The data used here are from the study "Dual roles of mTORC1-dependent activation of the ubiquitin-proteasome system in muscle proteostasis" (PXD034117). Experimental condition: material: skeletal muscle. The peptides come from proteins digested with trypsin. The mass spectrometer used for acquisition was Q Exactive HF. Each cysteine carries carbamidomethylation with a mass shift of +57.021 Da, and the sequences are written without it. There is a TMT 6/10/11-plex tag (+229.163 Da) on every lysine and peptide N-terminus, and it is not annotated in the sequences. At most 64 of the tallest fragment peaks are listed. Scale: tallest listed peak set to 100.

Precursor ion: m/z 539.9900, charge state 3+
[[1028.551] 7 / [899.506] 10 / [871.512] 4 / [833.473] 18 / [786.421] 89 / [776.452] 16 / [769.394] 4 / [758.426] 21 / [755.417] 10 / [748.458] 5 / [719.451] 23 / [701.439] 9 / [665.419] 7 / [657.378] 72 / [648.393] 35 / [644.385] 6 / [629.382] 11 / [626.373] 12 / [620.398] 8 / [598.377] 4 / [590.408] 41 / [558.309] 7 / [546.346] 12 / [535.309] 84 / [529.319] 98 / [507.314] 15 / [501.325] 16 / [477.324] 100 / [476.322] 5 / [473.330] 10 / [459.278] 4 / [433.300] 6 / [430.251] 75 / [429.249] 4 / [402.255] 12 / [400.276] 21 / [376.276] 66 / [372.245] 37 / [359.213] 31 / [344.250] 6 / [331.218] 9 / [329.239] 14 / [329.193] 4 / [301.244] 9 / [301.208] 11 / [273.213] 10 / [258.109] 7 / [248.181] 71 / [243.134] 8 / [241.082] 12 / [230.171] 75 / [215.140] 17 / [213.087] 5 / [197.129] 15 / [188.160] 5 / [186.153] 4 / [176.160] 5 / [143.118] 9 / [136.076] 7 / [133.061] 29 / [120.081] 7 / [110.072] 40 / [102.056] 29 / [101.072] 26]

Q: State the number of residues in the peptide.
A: It contains 10 residues.

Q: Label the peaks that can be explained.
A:
y1	376.276
y2	477.324
y3	590.408
y4	719.451
b1	359.213
b2	430.251
b3	529.319
b4	657.378
b5	786.421
b6	899.506
b7	1028.551
y4-18	701.439
b5-17	769.394
a1	331.218
a2	402.255
a3	501.325
a4	629.382
a5	758.426
a6	871.512
int. IT-18	197.129
int. IT	215.140
int. EL	243.134
int. QE	258.109
imm. Q	101.072
imm. E	102.056
tag ion	230.171

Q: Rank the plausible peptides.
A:
* EAVQELEITK (confidence 99%)

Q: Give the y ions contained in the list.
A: y1, y2, y3 and y4.

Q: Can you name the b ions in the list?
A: b1, b2, b3, b4, b5, b6 and b7.

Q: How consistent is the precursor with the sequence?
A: theoretical_mz=539.9870; error=+5.6 ppm.

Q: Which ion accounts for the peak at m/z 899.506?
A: That's b6 at m/z 899.506, in other words the first 6 residues (EAVQEL), charge 1+.